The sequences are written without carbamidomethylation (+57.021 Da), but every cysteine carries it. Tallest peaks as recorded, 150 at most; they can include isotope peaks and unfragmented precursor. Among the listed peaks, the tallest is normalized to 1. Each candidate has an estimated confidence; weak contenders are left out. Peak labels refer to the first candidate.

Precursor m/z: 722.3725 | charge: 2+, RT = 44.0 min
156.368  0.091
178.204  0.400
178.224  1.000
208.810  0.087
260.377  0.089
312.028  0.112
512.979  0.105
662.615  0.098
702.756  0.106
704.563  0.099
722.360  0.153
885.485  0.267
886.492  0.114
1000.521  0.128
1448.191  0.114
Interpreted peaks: y7 885.49, y8 +D 1000.52, y7 isotope 886.49
Best match: MLQADPNK[GG]VSAR
How sure: 60%
Observed mass: 1442.730 Da

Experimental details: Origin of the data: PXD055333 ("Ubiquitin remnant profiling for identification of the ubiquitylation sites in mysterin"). The material is from Homo sapiens. Recorded for this sample: strain: HEK293T; material: cells; genotype: mysterin RING finger and RZ finger mutant (H4014N/H4509A) overexpression; extract: K-ε-GG ubiquitin remnant peptide enrichment. Cleavage enzyme: trypsin. Which instrument and fragmentation? Orbitrap Fusion Lumos and HCD.